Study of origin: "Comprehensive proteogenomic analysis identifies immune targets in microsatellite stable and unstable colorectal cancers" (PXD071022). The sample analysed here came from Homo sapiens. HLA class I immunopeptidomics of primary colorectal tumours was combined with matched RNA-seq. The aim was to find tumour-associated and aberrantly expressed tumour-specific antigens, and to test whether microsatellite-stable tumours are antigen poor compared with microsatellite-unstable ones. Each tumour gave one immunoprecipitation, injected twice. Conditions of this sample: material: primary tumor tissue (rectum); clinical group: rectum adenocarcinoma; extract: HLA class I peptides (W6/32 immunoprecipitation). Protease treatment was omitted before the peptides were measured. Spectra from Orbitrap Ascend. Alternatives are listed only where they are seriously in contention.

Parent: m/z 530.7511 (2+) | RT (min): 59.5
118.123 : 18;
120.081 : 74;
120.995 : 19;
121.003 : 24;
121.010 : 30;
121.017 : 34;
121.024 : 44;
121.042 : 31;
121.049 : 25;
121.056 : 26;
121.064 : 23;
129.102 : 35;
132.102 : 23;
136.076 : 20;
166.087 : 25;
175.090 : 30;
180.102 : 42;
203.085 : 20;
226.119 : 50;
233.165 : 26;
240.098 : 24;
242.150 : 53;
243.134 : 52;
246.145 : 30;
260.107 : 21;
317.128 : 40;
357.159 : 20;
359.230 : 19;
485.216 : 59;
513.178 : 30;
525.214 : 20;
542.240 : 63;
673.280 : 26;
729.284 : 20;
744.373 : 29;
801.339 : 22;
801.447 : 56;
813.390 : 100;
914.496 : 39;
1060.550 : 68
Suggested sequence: MANPQMQQL
Conf.: 99%
Mods: none
Molecular formula: C43H73N13O14S2
Monoisotopic mass: 1059.4841 Da
Mass error: +3.3 ppm
Backbone bonds with an ion: 6 of 8
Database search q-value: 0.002
Precursor neutral mass: 1059.488 Da
Fragment annotation: 132.102: y1, 744.373: y6, 203.085: b2, 317.128: b3, 542.240: b5, 673.280: b6, 801.339: b7, 242.150: y2-H2O, 243.134: y2-NH3, 525.214: b5-NH3, 175.090: a2, 357.159: internal PQM, 485.216: internal PQMQ